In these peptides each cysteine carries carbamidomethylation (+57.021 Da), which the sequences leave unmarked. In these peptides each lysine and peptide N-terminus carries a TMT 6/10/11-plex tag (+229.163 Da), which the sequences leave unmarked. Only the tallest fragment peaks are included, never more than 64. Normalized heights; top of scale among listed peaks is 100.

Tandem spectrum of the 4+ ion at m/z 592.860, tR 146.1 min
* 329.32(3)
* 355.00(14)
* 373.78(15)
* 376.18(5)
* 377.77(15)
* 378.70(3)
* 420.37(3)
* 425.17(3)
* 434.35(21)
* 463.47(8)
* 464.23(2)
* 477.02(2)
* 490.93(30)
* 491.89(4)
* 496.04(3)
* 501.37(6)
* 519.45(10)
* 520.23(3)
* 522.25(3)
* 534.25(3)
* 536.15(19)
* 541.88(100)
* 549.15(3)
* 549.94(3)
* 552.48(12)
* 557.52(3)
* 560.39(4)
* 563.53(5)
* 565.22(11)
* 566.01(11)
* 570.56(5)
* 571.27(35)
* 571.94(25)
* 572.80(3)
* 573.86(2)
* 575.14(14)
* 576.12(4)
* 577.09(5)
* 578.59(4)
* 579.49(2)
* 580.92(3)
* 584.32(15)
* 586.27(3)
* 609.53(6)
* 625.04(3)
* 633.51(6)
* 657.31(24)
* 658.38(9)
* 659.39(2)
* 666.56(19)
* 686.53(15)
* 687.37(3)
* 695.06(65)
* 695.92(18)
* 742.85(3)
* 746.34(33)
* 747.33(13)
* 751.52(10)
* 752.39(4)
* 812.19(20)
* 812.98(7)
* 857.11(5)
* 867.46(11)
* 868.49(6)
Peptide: SLGVAPLLGNNKPDASK
Confidence in the match: 0.99
Mods: only the fixed ones
Chemical formula: C97[13C]12H185N24[15N]3O30
Monoisotopic mass: 2367.4094 Da
Matched intensity: 44%
Bond coverage: 9 of 16
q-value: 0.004
Protein's organism: Mus musculus
Measured neutral mass: 2367.411 Da
Order not fixed by the main ion series: S1-V4, P6-L7, P13-D14, A15-S16
Ion assignments: y5^2+ (373.78), y1 (376.18), b8^2+ (490.93), b9^2+ (519.45), y3 (534.25), y6^2+ (552.48), y12^3+ (571.27), b4 (586.27), b5 (657.31), b5 iso1 (658.38), y8^2+ (666.56), y9^2+ (695.06), y5 (746.34), y5 iso1 (747.33), y10^2+ (751.52), b12^2+ (812.19), b7 (867.46), b7 iso1 (868.49)

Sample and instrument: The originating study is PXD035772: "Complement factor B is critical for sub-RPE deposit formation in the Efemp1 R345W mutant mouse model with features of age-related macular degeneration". The sample was obtained from Mus musculus. Digest: trypsin. Instrument: Orbitrap Fusion Lumos; fragmentation: CID. Fragment m/z values are accurate only to about 0.5.